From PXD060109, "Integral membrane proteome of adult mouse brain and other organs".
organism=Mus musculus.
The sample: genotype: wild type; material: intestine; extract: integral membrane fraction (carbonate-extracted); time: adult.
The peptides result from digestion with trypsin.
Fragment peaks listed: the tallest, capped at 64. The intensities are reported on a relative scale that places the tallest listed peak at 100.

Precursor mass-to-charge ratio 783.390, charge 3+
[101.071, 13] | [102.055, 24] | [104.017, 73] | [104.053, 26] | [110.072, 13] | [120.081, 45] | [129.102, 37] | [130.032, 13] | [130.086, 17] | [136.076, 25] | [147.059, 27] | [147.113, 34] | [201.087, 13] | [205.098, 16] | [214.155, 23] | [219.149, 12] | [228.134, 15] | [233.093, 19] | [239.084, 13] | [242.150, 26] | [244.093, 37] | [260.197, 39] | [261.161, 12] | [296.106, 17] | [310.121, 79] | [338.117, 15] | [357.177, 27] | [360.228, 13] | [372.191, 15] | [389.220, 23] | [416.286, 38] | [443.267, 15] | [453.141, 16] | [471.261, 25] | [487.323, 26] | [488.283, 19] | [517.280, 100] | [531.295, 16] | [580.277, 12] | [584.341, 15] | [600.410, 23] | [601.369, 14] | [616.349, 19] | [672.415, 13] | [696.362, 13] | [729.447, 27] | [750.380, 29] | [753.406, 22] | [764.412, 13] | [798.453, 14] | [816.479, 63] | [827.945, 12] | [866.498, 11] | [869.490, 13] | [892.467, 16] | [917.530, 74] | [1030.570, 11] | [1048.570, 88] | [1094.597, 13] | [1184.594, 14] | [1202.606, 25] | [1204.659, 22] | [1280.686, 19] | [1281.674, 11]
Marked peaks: 147.113 (y1 +K), 260.197 (y2 +L), 517.280 (y4 +PC[+57.0215]), 616.349 (y5 +V), 753.406 (y6 +H), 866.498 (y7 +L), 1094.597 (y9 +DL), 1280.686 (y10 +W), 827.945 (y13(2+) +FVQ), 338.117 (b2 +C[+71.0371]Y), 453.141 (b3 +D), 129.102 (y1-H2O), 130.086 (y1-NH3), 696.362 (y11-NH3(2+)), 147.059 (a1), 310.121 (a2), 357.177 (DQL internal), 360.228 (LFV internal), 389.220 (QLF internal), 488.283 (QLFV internal), 101.071 (Imm-Q), 110.072 (Imm-H), 120.081 (Imm-F), 136.076 (Imm-Y)
Possible identities: {"C[+71.0371]YDQLFVQWDLLHVPC[+57.0215]LK": "likely, 75%", "other": "unlikely, 25%"}
Observed mass: 2347.148 Da